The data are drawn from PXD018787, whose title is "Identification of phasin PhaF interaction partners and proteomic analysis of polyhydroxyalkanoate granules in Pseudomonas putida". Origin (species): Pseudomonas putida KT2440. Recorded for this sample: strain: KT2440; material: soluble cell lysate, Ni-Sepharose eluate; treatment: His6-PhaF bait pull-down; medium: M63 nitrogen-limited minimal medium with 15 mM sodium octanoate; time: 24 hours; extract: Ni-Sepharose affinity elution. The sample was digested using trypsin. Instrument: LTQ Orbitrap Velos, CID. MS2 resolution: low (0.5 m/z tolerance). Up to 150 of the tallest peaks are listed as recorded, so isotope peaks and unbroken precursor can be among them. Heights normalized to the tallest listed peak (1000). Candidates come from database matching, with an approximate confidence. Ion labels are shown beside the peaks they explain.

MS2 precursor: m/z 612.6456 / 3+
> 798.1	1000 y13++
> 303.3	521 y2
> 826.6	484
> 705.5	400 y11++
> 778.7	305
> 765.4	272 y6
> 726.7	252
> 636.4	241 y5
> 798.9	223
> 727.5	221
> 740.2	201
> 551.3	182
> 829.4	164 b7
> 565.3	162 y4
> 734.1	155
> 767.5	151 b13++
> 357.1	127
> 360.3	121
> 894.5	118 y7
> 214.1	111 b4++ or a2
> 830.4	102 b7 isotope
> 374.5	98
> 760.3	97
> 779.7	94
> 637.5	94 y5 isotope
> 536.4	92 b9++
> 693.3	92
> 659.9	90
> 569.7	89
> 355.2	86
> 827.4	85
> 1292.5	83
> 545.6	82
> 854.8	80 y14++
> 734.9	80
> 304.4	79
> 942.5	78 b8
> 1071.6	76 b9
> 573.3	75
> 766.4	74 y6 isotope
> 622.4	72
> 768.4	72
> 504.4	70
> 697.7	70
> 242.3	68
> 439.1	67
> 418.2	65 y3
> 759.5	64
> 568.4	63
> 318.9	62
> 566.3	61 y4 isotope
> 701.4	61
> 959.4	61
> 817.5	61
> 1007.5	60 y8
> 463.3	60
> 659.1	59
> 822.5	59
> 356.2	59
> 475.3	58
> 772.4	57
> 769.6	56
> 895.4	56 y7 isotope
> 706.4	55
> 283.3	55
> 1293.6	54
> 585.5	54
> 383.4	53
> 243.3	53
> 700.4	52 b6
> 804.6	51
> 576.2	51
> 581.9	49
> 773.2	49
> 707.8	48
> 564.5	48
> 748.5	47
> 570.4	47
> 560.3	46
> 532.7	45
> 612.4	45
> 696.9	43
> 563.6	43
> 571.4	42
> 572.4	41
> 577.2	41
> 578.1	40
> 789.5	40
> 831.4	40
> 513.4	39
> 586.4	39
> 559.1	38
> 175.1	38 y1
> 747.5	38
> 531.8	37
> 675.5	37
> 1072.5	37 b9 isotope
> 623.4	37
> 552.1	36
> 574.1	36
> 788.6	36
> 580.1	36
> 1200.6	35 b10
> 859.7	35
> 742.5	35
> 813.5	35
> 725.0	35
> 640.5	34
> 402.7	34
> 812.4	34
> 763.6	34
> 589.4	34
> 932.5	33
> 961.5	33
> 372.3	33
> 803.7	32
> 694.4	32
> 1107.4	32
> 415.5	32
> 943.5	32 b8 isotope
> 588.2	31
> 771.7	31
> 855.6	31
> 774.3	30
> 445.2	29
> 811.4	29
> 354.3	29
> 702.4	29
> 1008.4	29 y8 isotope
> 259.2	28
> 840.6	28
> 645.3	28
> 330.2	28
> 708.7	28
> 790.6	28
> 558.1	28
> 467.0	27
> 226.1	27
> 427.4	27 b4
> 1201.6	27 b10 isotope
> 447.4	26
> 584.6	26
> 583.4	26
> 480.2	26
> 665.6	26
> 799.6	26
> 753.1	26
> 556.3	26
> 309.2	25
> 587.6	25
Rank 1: (cam)-ALGKWSELEEAFDKR
P(correct): 40%
Not ruled out: ALGK(cam)WSELEEAFDKR - 35%
Localization is not certain.